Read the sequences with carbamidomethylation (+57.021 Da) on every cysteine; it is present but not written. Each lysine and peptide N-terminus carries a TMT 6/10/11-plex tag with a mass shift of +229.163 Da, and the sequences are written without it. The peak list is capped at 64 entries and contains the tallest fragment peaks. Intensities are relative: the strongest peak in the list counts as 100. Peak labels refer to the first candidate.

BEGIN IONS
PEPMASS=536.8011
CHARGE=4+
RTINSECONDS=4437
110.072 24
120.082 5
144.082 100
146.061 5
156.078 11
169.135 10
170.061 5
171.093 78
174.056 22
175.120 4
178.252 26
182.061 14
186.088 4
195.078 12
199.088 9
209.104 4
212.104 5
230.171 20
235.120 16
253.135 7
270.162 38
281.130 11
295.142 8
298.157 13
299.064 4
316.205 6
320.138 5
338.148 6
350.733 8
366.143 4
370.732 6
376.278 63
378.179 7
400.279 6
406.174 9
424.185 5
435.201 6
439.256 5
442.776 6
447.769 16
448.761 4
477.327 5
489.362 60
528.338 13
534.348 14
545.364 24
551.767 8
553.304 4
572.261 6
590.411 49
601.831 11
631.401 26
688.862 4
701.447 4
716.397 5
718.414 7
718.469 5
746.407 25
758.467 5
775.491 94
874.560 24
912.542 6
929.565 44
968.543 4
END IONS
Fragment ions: y1 = 376.28; y2 = 477.33; y3 = 534.35; y4 = 631.40; y4(2+) = 316.21; y7 = 968.54; y8(2+) = 553.30; y9(2+) = 601.83; b2 = 400.28; b3 = 528.34; b4 = 746.41; b10(2+) = 688.86; a4 = 718.41; Imm-H = 110.07; intact tag = 230.17
Hits:
  GLQW(diox)PVPHAEHPGTK 0.90
PTMs: dioxidation on W4; Elemental formula: C92[13C]8H152N24[15N]2O26; Calculated mass: 2143.1580 Da; Error: +8.0 ppm; Intensity explained: 22%; Bond coverage: 11 of 14; Source protein: Formate dehydrogenase, alpha subunit (Dhaf_1398, B8FNS9); Protein's organism: Desulfitobacterium hafniense; Measured neutral mass: 2143.175 Da; Order taken from the database: G1-L2, P5-V6, A9-E10

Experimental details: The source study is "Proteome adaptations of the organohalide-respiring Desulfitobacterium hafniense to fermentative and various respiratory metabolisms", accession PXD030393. Organism: Desulfitobacterium hafniense DCB-2. Sample conditions: strain: DCB-2; material: cells; extract: OFF-Gel peptide fraction; fraction: 10. Protein digestion was performed with trypsin. Instrument: Orbitrap Fusion Lumos (fragmentation by HCD).